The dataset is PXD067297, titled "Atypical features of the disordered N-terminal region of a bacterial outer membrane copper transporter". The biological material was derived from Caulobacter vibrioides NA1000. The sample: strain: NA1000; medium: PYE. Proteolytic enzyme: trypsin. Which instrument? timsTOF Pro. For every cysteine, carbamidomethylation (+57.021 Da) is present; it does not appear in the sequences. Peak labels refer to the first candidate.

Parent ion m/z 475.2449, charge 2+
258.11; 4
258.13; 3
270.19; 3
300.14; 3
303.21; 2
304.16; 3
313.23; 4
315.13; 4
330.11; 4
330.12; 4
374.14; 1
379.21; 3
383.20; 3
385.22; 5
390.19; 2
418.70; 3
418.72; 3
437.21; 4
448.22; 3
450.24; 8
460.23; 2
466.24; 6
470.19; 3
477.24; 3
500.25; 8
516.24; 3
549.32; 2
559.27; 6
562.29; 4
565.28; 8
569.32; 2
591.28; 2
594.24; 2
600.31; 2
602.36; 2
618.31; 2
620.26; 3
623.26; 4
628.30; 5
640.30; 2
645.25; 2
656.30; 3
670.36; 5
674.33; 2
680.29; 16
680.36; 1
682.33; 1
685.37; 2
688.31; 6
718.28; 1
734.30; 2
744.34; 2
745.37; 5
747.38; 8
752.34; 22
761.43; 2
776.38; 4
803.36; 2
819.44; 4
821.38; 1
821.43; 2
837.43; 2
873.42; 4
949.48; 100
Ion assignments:
- 949.48: precursor
- 680.29: y6
- 500.25: b4
- 450.24: y4
- 565.28: y5
- 466.24: precursor-H2O²⁺
- 628.30: b6
- 385.22: b3
- 418.70: y7²⁺
- 379.21: y3
- 600.31: a6
Best match: LRDDAGFR [99%]
Chemical formula: C40H64N14O13 | Precursor mass error: -2.6 ppm | Organism: Caulobacter vibrioides | Neutral mass: 948.475 Da | Order taken from the database: F7-R8